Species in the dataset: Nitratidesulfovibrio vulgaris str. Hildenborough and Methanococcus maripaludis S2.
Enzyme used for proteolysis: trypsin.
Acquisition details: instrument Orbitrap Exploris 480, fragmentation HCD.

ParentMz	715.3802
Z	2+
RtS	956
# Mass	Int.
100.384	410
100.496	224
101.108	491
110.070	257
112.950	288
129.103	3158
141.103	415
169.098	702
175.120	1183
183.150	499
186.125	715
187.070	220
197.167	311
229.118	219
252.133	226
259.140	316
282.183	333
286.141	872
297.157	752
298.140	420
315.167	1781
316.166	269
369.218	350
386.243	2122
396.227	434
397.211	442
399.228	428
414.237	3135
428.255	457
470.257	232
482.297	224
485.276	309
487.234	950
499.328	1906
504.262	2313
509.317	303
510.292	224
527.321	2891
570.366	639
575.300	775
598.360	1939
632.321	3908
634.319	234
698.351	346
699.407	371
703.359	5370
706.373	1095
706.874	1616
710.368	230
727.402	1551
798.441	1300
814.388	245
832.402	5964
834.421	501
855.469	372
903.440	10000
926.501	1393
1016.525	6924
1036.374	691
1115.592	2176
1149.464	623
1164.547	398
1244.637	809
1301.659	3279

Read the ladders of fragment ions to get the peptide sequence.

Precursor m/z = 715.3802, charge = 2+, neutral mass = 1428.746 Da.

y series, read from the C-terminus, beginning at water plus a proton (19.018):
y1 175.120: +156.102 = R
y? 504.262: +329.142 = a gap, left open
y? 575.300: +71.038 = A
y? 632.321: +57.021 = G
y? 703.359: +71.038 = A
y? 832.402: +129.043 = E
y? 903.440: +71.038 = A
y? 1016.525: +113.085 = L/I
y? 1115.592: +99.067 = V
y? 1244.637: +129.045 = E
y? 1301.659: +57.022 = G
Spacing between the final y ion and MH+: 128.09 = K

b ladder, starting at 1.007 for a proton, read from the N-terminus:
b2 186.125: +185.118 = a gap consistent with G + K
b3 315.167: +129.042 = E
b4 414.237: +99.070 = V
b5 527.321: +113.084 = L/I
b6 598.360: +71.039 = A
b7 727.402: +129.042 = E
b8 798.441: +71.039 = A
b9 855.469: +57.028 = G
b10 926.501: +71.032 = A

What the steps support is KGEVLAEAGA[329.142]R; they leave the rest open. Read L as L or I.

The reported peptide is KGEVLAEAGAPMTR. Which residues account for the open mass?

PMT weighs 329.141, for the gap of 329.142.
Its calculated mass is 1428.739 Da, and the precursor gives 1428.746.

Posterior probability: 99%
Marked peaks:
mz,ion
175.120,y1
504.262,y4
575.300,y5
632.321,y6
703.359,y7
832.402,y8
903.440,y9
1016.525,y10
1115.592,y11
1244.637,y12
1301.659,y13
186.125,b2
315.167,b3
414.237,b4
527.321,b5
598.360,b6
727.402,b7
798.441,b8
855.469,b9
926.501,b10
259.140,y2-17
487.234,y4-17
814.388,y8-18
169.098,b2-17
297.157,b3-18
298.140,b3-17
396.227,b4-18
397.211,b4-17
510.292,b5-17
101.108,a1
386.243,a4
499.328,a5
570.366,a6
699.407,a7
706.373,parent-18(2+)
706.874,parent-17(2+)
187.070,internal GE
229.118,internal EV
286.141,internal GEV
399.228,internal GEVL